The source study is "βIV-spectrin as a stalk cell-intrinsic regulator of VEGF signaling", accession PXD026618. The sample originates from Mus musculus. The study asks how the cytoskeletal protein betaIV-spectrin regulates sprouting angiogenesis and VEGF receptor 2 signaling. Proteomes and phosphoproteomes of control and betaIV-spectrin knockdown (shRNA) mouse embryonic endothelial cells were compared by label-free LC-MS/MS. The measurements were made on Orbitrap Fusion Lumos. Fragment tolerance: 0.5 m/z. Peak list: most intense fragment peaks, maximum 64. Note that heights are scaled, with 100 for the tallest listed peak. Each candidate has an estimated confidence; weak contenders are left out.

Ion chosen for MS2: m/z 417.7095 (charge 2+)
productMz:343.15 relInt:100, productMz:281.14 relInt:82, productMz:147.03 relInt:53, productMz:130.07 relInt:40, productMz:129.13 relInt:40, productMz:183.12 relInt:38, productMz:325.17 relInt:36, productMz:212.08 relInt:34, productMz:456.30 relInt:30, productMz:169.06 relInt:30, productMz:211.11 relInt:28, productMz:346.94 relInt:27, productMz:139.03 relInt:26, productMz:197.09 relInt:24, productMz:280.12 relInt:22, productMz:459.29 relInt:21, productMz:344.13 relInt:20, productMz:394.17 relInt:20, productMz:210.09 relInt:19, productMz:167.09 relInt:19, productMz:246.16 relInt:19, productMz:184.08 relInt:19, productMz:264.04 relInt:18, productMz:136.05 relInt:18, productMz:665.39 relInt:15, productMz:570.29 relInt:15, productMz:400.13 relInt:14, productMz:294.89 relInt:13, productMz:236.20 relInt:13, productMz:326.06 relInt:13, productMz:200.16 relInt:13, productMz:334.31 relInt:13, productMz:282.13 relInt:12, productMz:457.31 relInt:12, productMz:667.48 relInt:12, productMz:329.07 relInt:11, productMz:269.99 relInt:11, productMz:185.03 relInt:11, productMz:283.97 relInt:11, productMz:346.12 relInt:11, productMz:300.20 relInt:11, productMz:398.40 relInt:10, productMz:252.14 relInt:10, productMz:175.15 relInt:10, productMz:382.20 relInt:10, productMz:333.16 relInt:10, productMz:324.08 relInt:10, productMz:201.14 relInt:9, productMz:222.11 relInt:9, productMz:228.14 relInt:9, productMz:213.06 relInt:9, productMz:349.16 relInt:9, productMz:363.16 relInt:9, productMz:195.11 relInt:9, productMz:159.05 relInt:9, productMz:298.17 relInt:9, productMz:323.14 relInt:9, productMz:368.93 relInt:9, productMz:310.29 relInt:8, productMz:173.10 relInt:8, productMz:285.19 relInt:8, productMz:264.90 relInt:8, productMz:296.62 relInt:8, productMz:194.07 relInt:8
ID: S(ph)PNLPVK - secure, 99%
PTMs: phosphorylation on S1
Theoretical neutral mass: 833.4048 Da
Precursor error: -0.4 ppm
Matched intensity: 38%
Backbone bonds with an ion: 6 of 6
Source protein: Terminal uridylyltransferase 4 (Tut4, B2RX14)
Precursor neutral mass: 833.404 Da
Assignments:
y1-18	129.13
y1	147.03
b2-98	167.09
y2-18	228.14
y2	246.16
b3-98	281.14
y3-18	325.17
y3	343.15
precursor-98^2+	368.93
b4-98	394.17
y4	456.30
y4 M+1	457.31
y5	570.29
y6	667.48